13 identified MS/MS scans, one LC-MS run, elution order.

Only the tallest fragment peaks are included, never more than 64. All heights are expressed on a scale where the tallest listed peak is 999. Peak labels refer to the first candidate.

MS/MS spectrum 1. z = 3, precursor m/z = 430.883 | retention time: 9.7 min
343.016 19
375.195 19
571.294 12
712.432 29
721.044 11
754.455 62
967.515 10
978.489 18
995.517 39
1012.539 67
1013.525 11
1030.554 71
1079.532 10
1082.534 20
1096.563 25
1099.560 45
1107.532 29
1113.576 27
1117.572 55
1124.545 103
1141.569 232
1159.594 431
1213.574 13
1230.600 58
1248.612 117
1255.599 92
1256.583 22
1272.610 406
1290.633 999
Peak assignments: b5 (754.46) | b7 +EE (1012.54) | b8 +E (1141.57) | b8++ (571.29) | b7-NH3 (995.52) | b8-NH3 (1124.55) | precursor (1290.63)
Candidate: ERRRREEEM
Estimated probability: 0.90
Elemental formula: C49H87N21O18S
Bond coverage: 3 of 8
Residues the ladder does not order: E1-R5

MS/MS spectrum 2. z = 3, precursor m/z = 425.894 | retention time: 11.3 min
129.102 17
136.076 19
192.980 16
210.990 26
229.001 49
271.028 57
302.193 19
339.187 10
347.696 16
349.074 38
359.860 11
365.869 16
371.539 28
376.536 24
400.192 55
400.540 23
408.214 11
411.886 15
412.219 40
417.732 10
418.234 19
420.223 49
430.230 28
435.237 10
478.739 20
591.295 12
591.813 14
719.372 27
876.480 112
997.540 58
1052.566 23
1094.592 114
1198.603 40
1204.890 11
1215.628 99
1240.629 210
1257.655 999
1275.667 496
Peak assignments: y3 +RPY (435.24) | y6 +RRE (876.48) | b3 +RQD (400.19) | b7 (997.54) | b8 +P (1094.59) | y6-NH3++ (430.23) | b5-H2O++ (347.70) | b6-H2O++ (412.22) | precursor (1275.67) | immonium Y (136.08)
Candidate: RQDRRERPY
Estimated probability: 0.99
Elemental formula: C52H86N22O16
Bond coverage: 4 of 8
Residues the ladder does not order: R1-D3, R4-E6

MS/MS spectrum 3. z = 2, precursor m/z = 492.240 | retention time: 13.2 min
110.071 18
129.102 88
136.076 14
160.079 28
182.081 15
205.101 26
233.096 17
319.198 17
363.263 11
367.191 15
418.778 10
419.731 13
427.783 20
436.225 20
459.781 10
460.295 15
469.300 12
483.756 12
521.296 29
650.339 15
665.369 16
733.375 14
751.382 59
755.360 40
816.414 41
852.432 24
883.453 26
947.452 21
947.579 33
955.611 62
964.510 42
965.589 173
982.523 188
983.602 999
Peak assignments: y3 +KTA (319.20) | y5 +TT (521.30) | y6 +E (650.34) | y7 +T (751.38) | y8 +T (852.43) | b2 +MT (233.10) | y7-H2O (733.38) | y7-H2O++ (367.19) | a2 (205.10)
Candidate: MTTETTKTA
Estimated probability: 0.90
Elemental formula: C39H70N10O17S
Bond coverage: 5 of 8
Residues the ladder does not order: K7-A9

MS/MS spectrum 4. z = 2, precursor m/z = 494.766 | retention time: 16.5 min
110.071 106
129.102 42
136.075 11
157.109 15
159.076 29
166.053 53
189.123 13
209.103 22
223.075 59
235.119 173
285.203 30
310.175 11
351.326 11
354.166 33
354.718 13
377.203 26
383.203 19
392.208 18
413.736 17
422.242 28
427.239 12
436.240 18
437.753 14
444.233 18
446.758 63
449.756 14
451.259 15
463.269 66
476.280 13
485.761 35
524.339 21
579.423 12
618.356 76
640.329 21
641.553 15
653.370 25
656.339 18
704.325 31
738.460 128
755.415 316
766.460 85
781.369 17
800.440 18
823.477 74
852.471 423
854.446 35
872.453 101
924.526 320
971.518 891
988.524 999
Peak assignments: y1 +M(ox) (166.05) | y2 +G (223.08) | y7 (704.33) | b2 +RK (285.20) | b6 (653.37) | b7 +L (766.46) | b8 +G (823.48) | y2-CH4SO (159.08) | y7-CH4SO (640.33) | a7 (738.46) | precursor-H2O++ (485.76) | precursor (988.52)
Candidate: RKPPSSLGM(ox)
Estimated probability: 0.90
Elemental formula: C41H73N13O13S
Bond coverage: 4 of 8
Residues the ladder does not order: R1-K2, P3-S6

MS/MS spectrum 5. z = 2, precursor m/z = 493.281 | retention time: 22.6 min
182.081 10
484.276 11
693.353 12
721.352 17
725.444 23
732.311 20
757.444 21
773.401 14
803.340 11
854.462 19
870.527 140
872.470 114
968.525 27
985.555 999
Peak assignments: y7 (870.53) | b7 (854.46) | y6-NH3 (725.44) | precursor-H2O++ (484.28) | precursor (985.56)
Candidate: DQAQRRVL
Estimated probability: 0.90
Elemental formula: C40H72N16O13
Bond coverage: 2 of 7
Residues the ladder does not order: Q2-V7

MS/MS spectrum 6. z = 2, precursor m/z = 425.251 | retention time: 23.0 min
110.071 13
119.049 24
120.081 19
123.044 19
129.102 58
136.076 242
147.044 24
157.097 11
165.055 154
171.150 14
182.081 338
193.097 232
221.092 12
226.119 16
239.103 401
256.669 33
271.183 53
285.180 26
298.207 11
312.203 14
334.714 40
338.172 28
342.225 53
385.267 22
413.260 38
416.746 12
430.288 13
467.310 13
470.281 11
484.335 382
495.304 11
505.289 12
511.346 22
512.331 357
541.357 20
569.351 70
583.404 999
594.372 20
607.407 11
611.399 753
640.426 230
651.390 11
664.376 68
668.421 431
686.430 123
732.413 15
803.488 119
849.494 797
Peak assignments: y1 +Y (182.08) | y2 +G (239.10) | y3 +V (338.17) | y6 +RAV (664.38) | b3 +GKR (342.23) | b4 +A (413.26) | b5 +V (512.33) | b5++ (256.67) | b6 +V (611.40) | b7 +G (668.42) | b7++ (334.71) | y2-H2O (221.09) | b5-NH3 (495.30) | b6-NH3 (594.37) | b7-NH3 (651.39) | a4 (385.27) | a5 (484.34) | a6 (583.40) | a7 (640.43) | precursor (849.49) | int(VG-CO) (129.10) | int(VG) (157.10) | immonium Y (136.08)
Candidate: GKRAVVGY
Estimated probability: 0.99
Elemental formula: C38H64N12O10
Bond coverage: 6 of 7
Residues the ladder does not order: G1-K2

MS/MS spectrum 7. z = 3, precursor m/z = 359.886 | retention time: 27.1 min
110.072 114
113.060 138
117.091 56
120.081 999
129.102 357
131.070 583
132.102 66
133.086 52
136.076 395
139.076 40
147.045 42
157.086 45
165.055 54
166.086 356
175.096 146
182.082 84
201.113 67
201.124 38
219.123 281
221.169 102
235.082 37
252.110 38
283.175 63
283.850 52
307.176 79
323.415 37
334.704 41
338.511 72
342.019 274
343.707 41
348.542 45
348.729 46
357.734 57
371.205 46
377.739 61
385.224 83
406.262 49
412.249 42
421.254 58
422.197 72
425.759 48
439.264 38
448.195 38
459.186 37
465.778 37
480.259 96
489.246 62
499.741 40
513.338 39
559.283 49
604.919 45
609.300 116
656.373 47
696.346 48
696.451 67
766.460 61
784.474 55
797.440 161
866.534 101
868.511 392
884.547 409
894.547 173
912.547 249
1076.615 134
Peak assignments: y1 +F (166.09) | b2++ +KK (129.10) | b6++ (357.73) | b7++ +P (406.26) | b6-H2O (696.45) | b6-H2O++ (348.73) | b8-H2O (894.55) | immonium F (120.08)
Candidate: KKIRTSPTF
Estimated probability: 0.95
Elemental formula: C49H84N14O13
Bond coverage: 4 of 8
Residues the ladder does not order: I3-S6

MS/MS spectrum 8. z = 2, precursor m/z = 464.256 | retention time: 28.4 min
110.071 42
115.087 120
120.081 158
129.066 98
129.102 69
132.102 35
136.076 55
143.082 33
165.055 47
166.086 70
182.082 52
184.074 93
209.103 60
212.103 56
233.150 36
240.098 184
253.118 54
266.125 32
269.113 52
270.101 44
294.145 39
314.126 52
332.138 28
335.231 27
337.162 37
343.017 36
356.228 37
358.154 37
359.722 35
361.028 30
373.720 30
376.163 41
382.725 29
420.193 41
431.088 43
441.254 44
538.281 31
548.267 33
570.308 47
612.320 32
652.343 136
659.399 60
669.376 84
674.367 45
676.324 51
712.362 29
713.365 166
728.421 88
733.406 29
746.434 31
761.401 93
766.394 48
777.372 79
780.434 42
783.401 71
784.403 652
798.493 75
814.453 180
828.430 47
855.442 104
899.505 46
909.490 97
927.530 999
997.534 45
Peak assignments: y1 +Y (182.08) | y2 +S (269.11) | y6 (652.34) | y7 +K (780.43) | b6 (659.40) | b7 +S (746.43) | b7++ (373.72) | b7-H2O (728.42) | immonium F (120.08) | immonium Y (136.08)
Candidate: FKRVGASY
Estimated probability: 0.90
Elemental formula: C43H66N12O11
Bond coverage: 4 of 7
Residues the ladder does not order: R3-A6

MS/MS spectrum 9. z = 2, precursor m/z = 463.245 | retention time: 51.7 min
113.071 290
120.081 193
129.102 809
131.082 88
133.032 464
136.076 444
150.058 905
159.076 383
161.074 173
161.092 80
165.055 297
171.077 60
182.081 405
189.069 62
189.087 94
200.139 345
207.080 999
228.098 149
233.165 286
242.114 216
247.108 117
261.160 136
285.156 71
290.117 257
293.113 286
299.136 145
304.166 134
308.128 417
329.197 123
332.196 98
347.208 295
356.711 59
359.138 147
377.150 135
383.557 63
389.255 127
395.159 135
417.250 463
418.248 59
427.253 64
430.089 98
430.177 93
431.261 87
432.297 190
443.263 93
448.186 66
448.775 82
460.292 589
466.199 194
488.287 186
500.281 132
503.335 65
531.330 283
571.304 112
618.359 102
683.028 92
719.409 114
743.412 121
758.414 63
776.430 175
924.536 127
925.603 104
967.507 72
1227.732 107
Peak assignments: y1 +M (150.06) | y2 +G (207.08) | y3 +T (308.13) | y4 +S (395.16) | y5 +A (466.20) | b2 +AK (200.14) | b3 +F (347.21) | b4 +I (460.29) | b5 +A (531.33) | b6 +S (618.36) | b7 +T (719.41) | b8 +G (776.43) | y2-H2O (189.07) | y3-H2O (290.12) | y4-H2O (377.15) | y5-H2O (448.19) | b3-H2O (329.20) | b4-NH3 (443.26) | b8-H2O (758.41) | a4 (432.30) | a5 (503.34) | int(AS-CO) (131.08) | int(AS) (159.08) | int(ST-CO) (161.09) | int(ST-H2O) (171.08) | int(ST) (189.09) | int(FI-CO) (233.17) | int(FI) (261.16) | int(FIA) (332.20) | int(KFI) (389.26) | immonium F (120.08)
Candidate: AKFIASTGM
Estimated probability: 0.99
Elemental formula: C41H68N10O12S
Bond coverage: 7 of 8
Residues the ladder does not order: A1-K2

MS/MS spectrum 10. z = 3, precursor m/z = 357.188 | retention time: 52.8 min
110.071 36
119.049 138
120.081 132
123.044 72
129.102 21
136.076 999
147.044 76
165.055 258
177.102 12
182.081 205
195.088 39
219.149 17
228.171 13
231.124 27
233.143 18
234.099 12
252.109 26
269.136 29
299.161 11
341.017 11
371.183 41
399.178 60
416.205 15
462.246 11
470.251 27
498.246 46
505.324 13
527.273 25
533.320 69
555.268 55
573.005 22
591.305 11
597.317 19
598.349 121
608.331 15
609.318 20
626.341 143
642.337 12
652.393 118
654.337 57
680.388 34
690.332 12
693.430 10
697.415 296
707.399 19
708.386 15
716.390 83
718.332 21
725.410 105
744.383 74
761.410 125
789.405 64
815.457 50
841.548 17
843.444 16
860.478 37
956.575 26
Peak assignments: y1 +Y (182.08) | b2 +VK (228.17) | b6 (626.34) | b7 +V (725.41) | b5-NH3 (462.25) | b6-H2O (608.33) | b6-NH3 (609.32) | b7-H2O (707.40) | b7-NH3 (708.39) | a6 (598.35) | a7 (697.42) | int(HG) (195.09) | int(HGG) (252.11) | int(HGGF) (399.18) | immonium H (110.07) | immonium F (120.08) | immonium Y (136.08)
Candidate: VKHGGFVYY
Estimated probability: 0.98
Elemental formula: C53H72N12O12
Bond coverage: 4 of 8
Residues the ladder does not order: V1-K2, H3-F6

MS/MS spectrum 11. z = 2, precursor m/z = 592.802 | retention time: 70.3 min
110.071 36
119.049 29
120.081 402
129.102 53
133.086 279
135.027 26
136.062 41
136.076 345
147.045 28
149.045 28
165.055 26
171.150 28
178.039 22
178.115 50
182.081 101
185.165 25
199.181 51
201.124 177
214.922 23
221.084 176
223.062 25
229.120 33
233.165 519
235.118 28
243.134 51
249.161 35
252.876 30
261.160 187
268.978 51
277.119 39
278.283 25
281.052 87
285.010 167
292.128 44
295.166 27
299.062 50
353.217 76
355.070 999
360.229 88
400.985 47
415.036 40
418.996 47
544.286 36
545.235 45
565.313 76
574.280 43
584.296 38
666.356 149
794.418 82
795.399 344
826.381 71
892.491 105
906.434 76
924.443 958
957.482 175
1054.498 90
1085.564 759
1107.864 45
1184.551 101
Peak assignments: y1 +Y (182.08) | y2 +L (295.17) | y4 +NR (565.31) | y5 +T (666.36) | y6 +E (795.40) | y7 +E (924.44) | b2 +FL (261.16) | y7-H2O (906.43) | a2 (233.17) | int(LE) (243.13) | immonium F (120.08) | immonium Y (136.08)
Candidate: FLEETNRLY
Estimated probability: 0.99
Elemental formula: C54H81N13O17
Bond coverage: 6 of 8
Residues the ladder does not order: F1-L2, N6-R7

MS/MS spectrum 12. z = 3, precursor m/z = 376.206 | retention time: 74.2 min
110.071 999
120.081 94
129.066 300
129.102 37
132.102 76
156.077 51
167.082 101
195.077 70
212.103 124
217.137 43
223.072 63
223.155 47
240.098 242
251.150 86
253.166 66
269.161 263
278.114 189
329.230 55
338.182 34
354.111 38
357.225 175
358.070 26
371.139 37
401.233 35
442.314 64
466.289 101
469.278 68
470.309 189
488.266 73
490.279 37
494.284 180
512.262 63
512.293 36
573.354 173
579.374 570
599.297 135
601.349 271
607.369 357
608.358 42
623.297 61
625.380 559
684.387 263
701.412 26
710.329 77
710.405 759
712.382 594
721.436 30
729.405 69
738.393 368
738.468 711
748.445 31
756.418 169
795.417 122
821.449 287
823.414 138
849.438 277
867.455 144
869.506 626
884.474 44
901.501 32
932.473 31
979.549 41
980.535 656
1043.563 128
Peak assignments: y1 +L (132.10) | y2 +H (269.16) | y4 +SL (469.28) | y5 +R (625.38) | y6 +L (738.47) | y7 +M (869.51) | y2-H2O (251.15) | y5-H2O (607.37) | y5-NH3 (608.36) | y6-NH3 (721.44) | y8-H2O (979.55) | y8-NH3 (980.54) | y8-H2O++ (490.28) | b2-H2O (240.10) | b3-H2O (371.14) | int(SLH) (338.18) | int(LRS) (357.23) | int(MLR) (401.23) | int(LRSL) (470.31) | int(MLRS) (488.27) | int(RSLH) (494.28) | immonium H (110.07)
Candidate: EQMLRSLHL
Estimated probability: 0.99
Elemental formula: C48H83N15O14S
Bond coverage: 6 of 8
Residues the ladder does not order: E1-Q2, S6-L7

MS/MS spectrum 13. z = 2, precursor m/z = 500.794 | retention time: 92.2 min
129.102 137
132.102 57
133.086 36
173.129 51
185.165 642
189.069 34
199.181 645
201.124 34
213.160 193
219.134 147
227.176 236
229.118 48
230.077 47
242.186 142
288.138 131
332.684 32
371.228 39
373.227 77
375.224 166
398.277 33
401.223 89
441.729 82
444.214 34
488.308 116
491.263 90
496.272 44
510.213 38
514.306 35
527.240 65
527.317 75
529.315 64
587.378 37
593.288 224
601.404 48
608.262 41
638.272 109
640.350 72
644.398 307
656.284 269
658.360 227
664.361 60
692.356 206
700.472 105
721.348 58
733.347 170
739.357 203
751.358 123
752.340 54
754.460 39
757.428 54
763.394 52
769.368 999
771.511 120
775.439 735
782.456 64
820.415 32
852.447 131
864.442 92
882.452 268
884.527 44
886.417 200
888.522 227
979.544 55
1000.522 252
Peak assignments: y1 +L (132.10) | y2 +S (219.13) | y5 +RLL (601.40) | y6 +V (700.47) | y7 +A (771.51) | b2 +DN (230.08) | b7 (782.46) | y2-H2O (201.12) | a7 (754.46)
Candidate: DNAVRLLSL
Estimated probability: 0.90
Elemental formula: C43H77N13O14
Bond coverage: 5 of 8
Residues the ladder does not order: D1-N2, R5-L7
Likely also present: ILMGVLKEV, charge 2, m/z 501.31; its peaks: b2 (227.18) | y3 (375.22) | y4 (488.31) | b5 (514.31) | y5 (587.38) | y6 (644.40) | y7 (775.44) | b8 (884.53) | y8 (888.52)

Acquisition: The sample originates from Homo sapiens. The sample: material: primary tumor tissue (colon); clinical group: colorectal adenocarcinoma; extract: HLA class I peptides (W6/32 immunoprecipitation). No protease was used to prepare these peptides. The instrument used was Orbitrap Ascend.